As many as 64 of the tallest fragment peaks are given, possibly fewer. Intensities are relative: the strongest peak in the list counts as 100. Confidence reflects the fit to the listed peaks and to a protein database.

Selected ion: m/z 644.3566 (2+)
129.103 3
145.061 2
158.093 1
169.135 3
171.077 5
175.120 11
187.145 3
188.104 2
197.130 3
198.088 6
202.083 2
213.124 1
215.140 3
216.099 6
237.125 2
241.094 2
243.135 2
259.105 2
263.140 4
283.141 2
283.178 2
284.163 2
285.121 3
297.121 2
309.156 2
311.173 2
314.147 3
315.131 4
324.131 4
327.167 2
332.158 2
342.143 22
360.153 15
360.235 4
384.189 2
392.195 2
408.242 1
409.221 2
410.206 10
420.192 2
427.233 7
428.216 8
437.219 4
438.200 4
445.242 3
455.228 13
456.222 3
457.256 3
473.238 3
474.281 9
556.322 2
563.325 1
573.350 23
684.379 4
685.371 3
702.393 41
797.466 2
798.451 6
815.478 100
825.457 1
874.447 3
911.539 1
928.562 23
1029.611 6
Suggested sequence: GSNTIIEVNGKR (0.99)
Mods: none; Calculated monoisotopic mass: 1286.6943 Da; Precursor mass error: +3.4 ppm; Explained intensity: 78%; Protein: Septin-7 (SEPTIN7, Q16181); Protein positions: 250-261; Species: Homo sapiens; Neutral mass: 1286.699 Da; Order taken from the database: G1-S2, G10-K11
Fragment ions: b2 = 145.061; y1-NH3 = 158.093; y1 = 175.120; int TI-CO = 187.145; int NT-CO = 188.104; int TI-H2O = 197.130; int NT-H2O = 198.088; int SN = 202.083; int TI = 215.140; int NT = 216.099; b3-H2O = 241.094; int IE = 243.135; b3 = 259.105; a4 = 332.158; b4-H2O = 342.143; b4 = 360.153; y3 = 360.235; y7²⁺ = 408.242; a5 = 445.242; b5-H2O = 455.228; y4-NH3 = 457.256; b5 = 473.238; y4 = 474.281; y5-NH3 = 556.322; y10-H2O²⁺ = 563.325; y5 = 573.350; y6-H2O = 684.379; y6-NH3 = 685.371; y6 = 702.393; y7-H2O = 797.466; y7-NH3 = 798.451; y7 = 815.478; y8-NH3 = 911.539; y8 = 928.562; y9 = 1029.611

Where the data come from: Derived from Homo sapiens. Fragmentation by HCD.